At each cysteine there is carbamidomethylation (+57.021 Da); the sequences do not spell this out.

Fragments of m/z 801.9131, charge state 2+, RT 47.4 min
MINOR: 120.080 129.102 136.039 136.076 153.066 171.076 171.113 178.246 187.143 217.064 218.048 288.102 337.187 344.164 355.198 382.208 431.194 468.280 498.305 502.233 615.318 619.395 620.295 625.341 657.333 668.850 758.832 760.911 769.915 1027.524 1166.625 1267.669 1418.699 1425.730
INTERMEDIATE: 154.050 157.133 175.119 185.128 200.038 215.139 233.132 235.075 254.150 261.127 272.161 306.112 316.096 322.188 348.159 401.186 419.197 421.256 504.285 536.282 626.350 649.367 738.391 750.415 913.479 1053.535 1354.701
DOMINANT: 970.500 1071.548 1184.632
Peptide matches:
1. LASM[+15.9949]LTGYTIDVFR | 0.99
Modified residues: oxidation on M4 | Chemical formula: C72H115N17O22S | Matched intensity: 84% | Cleavages seen: 12 of 13 | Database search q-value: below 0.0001
Peak identities:
immonium F: 120.080
immonium Y: 136.076
a2: 157.133
y1: 175.119
b2: 185.128
internal-LT-CO: 187.143
internal-LT: 215.139
internal-SM[+15.9949]-H2O: 217.064
internal-M[+15.9949]L-CO: 233.132
internal-SM[+15.9949]: 235.075
b3-H2O: 254.150
internal-M[+15.9949]L: 261.127
b3: 272.161
internal-ASM[+15.9949]-H2O: 288.102
internal-ASM[+15.9949]: 306.112
y2: 322.188
internal-SM[+15.9949]L: 348.159
b4-CH4SO: 355.198
b4-H2O: 401.186
b4: 419.197
y3: 421.256
b5-CH4SO: 468.280
y4: 536.282
b6-H2O: 615.318
b7-CH4SO: 626.350
y5: 649.367
y11-H2O 2+: 657.333
y6: 750.415
prec-CH4SO 2+: 769.915
y7: 913.479
y8: 970.500
y9-H2O: 1053.535
y9: 1071.548
y10-H2O: 1166.625
y10: 1184.632
y11-CH4SO: 1267.669
y12-CH4SO: 1354.701
y12: 1418.699
y13-CH4SO: 1425.730

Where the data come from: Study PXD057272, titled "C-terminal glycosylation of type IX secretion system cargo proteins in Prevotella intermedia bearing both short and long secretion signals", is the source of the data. Taxon: Prevotella intermedia ATCC 25611 = DSM 20706. Recorded for this sample: strain: ATCC 25611; medium: brain-heart infusion and tryptic soy broth with hemin, vitamin K and cysteine; time: 24 h growth. The proteins had been digested by trypsin. Instrument of acquisition: Orbitrap Fusion Lumos.